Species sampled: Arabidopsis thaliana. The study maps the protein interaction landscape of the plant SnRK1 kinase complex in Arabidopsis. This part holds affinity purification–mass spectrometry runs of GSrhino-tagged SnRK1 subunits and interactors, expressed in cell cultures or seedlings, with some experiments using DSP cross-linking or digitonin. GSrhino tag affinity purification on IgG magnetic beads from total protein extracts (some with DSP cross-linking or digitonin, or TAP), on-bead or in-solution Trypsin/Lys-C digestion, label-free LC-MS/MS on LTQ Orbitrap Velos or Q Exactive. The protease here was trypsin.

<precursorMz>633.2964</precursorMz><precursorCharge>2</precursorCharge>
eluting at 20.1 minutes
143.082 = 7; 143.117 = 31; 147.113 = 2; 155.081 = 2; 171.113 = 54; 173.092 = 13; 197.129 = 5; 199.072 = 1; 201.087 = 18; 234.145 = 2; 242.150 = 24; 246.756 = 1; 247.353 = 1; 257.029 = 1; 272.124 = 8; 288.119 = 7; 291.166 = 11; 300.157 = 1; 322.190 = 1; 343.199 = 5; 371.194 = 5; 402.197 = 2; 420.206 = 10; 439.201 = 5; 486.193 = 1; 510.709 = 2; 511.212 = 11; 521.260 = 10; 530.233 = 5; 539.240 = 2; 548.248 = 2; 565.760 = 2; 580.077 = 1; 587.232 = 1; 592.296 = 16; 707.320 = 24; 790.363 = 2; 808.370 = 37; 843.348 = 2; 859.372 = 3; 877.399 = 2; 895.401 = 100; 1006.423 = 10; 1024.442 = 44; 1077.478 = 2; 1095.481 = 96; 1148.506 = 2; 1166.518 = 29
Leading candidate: VAAESTDATEGSK
Confidence: confident
Elemental formula: C50H84N14O24
Monoisotopic mass: 1264.5783 Da
Observed mass: 1264.578 Da
Ion assignments: 143.082: AA internal, 143.117: a2, 147.113: y1, 155.081: AT-H2O internal, 171.113: b2, 173.092: AT internal, 201.087: AE internal, 234.145: y2, 242.150: b3, 272.124: AAE internal, 288.119: AES internal, 291.166: y3, 343.199: a4, 371.194: b4, 402.197: y4-H2O, 420.206: y4, 439.201: y9-H2O²⁺, 521.260: y5, 539.240: y11-H2O²⁺, 548.248: y11²⁺, 592.296: y6, 707.320: y7, 790.363: y8-H2O, 808.370: y8, 877.399: y9-H2O, 895.401: y9, 1024.442: y10, 1077.478: y11-H2O, 1095.481: y11, 1148.506: y12-H2O, 1166.518: y12